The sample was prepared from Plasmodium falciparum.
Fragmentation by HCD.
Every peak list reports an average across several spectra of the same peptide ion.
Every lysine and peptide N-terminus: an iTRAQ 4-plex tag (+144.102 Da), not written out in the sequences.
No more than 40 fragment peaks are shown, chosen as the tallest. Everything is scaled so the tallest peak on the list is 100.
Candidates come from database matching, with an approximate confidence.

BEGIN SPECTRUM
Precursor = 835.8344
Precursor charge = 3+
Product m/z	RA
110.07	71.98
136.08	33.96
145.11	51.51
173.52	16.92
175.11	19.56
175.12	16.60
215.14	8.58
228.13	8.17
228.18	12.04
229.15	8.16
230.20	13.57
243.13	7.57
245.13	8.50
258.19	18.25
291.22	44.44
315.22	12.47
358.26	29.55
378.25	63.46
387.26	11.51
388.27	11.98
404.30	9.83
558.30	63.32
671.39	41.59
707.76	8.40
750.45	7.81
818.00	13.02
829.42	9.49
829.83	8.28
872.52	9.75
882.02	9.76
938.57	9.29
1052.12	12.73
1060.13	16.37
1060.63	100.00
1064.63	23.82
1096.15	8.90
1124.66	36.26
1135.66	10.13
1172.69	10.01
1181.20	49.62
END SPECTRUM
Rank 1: LGAPFLQNLKEQLKDSK - 99%
Monoisotopic mass: 2504.4814 Da
Bonds covered: 10 of 16
Protein match: Ornithine aminotransferase (OAT, Q6LFH8)
Assignments:
145.11: tag ion
228.13: NL internal
230.20: a1
245.13: PF internal
258.19: b1
291.22: y1
315.22: b2
358.26: a3
378.25: y2
750.45: b11++
818.00: y10++
829.83: precursor-H2O+++
882.02: y11++
938.57: y12++
1052.12: y14-NH3++
1060.63: y14++
1064.63: b15++
1096.15: y15++
1124.66: y16++
1135.66: y7